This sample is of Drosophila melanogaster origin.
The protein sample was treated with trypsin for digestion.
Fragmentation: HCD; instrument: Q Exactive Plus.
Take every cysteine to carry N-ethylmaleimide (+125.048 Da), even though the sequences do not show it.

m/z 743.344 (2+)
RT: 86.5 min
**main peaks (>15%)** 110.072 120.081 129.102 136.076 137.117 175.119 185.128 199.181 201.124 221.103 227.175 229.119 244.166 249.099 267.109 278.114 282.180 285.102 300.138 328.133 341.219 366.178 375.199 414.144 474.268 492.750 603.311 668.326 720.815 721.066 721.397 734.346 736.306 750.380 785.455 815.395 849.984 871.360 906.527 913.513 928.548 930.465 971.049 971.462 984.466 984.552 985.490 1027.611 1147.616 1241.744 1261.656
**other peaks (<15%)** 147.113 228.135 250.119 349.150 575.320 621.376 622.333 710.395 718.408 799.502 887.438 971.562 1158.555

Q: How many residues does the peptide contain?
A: Length: 12 residues.

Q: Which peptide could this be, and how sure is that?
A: CVSSPHFQ[Deamidated]VAER 99%

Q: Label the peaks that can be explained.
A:
492.750  y8^2
175.119  y1
750.380  y6
734.346  prec-H2O^2
603.311  y5
328.133  b2
375.199  y3
474.268  y4
110.072  immonium H
120.081  immonium F
736.306  b6
300.138  a2
1158.555  y10
887.438  y7